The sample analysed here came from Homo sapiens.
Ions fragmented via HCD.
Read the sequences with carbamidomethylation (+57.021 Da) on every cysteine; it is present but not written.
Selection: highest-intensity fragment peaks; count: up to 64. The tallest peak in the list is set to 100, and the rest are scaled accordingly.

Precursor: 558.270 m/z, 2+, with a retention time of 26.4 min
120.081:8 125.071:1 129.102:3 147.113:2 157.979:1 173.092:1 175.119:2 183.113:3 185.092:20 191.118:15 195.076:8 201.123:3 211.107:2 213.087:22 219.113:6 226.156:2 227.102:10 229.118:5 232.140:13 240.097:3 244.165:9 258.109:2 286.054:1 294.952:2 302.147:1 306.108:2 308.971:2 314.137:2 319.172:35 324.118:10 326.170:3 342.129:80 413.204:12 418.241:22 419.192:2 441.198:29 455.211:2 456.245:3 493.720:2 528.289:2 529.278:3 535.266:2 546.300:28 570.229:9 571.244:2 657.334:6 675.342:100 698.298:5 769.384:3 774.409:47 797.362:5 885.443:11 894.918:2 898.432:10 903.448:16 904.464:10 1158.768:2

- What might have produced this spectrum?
  1. DPEVEQVSGR, probability 0.99

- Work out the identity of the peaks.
  175.119 = y1, 232.140 = y2, 319.172 = y3, 418.241 = y4, 546.300 = y5, 675.342 = y6, 774.409 = y7, 903.448 = y8, 213.087 = b2, 342.129 = b3, 441.198 = b4, 698.298 = b6, 797.362 = b7, 302.147 = y3-NH3, 528.289 = y5-H2O, 529.278 = y5-NH3, 657.334 = y6-H2O, 885.443 = y8-H2O, 195.076 = b2-H2O, 324.118 = b3-H2O, 185.092 = a2, 314.137 = a3, 413.204 = a4, 201.123 = int(EV-CO), 211.107 = int(EV-H2O), 227.102 = int(PE), 229.118 = int(EV), 240.097 = int(EQ-H2O), 258.109 = int(EQ), 326.170 = int(PEV), 455.211 = int(PEVE), 456.245 = int(VEQV)

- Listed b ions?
  b2, b3, b4, b6 and b7.

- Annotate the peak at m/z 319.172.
  m/z 319.172 represents y3, namely the last 3 residues (SGR), charge 1+.

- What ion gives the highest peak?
  The peak at m/z 675.342 comes from y6, that is, the last 6 residues (EQVSGR), charge 1+.

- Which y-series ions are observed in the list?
  y1, y2, y3, y4, y5, y6, y7 and y8.